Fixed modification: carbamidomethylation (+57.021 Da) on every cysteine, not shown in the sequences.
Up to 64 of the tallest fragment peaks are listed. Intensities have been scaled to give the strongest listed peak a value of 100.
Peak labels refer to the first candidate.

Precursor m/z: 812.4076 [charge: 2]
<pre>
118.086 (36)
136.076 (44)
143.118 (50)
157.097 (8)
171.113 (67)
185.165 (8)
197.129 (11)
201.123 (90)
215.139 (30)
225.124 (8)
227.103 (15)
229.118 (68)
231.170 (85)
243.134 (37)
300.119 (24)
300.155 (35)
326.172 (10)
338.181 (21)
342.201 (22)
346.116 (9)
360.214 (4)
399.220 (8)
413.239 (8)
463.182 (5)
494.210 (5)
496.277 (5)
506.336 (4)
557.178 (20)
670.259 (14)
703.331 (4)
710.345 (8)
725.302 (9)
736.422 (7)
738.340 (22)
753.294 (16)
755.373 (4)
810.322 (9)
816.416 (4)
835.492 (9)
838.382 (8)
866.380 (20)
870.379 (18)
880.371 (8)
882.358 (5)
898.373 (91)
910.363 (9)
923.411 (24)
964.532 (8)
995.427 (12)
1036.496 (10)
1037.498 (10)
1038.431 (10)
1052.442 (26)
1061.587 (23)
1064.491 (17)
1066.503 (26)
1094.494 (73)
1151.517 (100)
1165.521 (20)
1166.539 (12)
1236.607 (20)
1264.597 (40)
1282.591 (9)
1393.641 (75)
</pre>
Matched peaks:
1151.517  b11
898.373  b8
201.123  a2
231.170  y2
1393.641  b13
1094.494  b10
229.118  b2
171.113  int(LG)
143.118  int(LG-CO)
1264.597  b12
243.134  int(LE)
118.086  y1
300.155  int(GLE)
215.139  int(LE-CO)
1066.503  a10
738.340  b7
342.201  b3
1236.607  a12
870.379  a8
995.427  b9
197.129  int(PV)
880.371  b8-H2O
225.124  int(LE-H2O)
399.220  b4
710.345  a7
157.097  int(VG)
413.239  int(GLEL)
496.277  int(PVGLE)
494.210  int(HCPV)
360.214  y3
Peptide: DILGSDHCPVGLELV (prob. 99%)
Modified residues: only the fixed ones; Elemental formula: C70H114N18O24S; Calculated monoisotopic mass: 1622.7974 Da; Precursor error: +2.0 ppm; Explained intensity: 70%; Cleavages seen: 11 of 14; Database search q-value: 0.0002; Precursor neutral mass: 1622.801 Da; Order not fixed by the main ion series: D1-I2, S5-H7

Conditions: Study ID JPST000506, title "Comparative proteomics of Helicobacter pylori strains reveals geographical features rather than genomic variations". Conditions of this sample: organism: Helicobacter pylori. Cleavage enzyme: trypsin.